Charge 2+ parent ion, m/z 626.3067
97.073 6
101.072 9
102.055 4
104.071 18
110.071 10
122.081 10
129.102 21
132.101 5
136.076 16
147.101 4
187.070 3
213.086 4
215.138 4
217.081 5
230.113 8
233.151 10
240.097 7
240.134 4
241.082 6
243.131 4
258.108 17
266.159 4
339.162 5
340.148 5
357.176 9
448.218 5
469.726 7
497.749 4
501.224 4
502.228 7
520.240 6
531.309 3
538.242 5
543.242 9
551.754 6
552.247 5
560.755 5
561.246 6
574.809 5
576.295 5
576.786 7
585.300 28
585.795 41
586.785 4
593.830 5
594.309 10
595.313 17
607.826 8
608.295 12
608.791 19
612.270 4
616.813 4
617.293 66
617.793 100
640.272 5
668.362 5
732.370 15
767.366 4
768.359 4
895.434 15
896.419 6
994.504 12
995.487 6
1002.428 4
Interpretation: QEVYHKSM[Oxidation]TL
Confidence: 0.99
Monoisotopic mass: 1250.5965 Da | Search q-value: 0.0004 | Species: Homo sapiens
Peaks accounted for: 132.101 = y1, 233.151 = y2, 595.313 = y5, 732.370 = y6, 895.434 = y7, 448.218 = y7++, 994.504 = y8, 497.749 = y8++, 258.108 = b2, 357.176 = b3, 520.240 = b4, 560.755 = b9++, 215.138 = y2-H2O, 531.309 = y5-CH4SO, 240.097 = b2-H2O, 241.082 = b2-NH3, 339.162 = b3-H2O, 340.148 = b3-NH3, 502.228 = b4-H2O, 640.272 = b5-NH3, 768.359 = b6-NH3, 1002.428 = b8-NH3, 501.224 = b8-H2O++, 551.754 = b9-H2O++, 552.247 = b9-NH3++, 101.072 = a1, 230.113 = a2, 594.309 = prec-CH4SO++, 617.293 = prec-H2O++, 617.793 = prec-NH3++, 266.159 = int. HK, 102.055 = Imm-E, 110.071 = Imm-H, 136.076 = Imm-Y

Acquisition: The sample derives from Homo sapiens. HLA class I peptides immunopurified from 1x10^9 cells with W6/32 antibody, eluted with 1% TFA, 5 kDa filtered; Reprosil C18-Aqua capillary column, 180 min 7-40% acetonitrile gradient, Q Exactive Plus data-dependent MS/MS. No protease was used to prepare these peptides. The peptide ions were fragmented by HCD.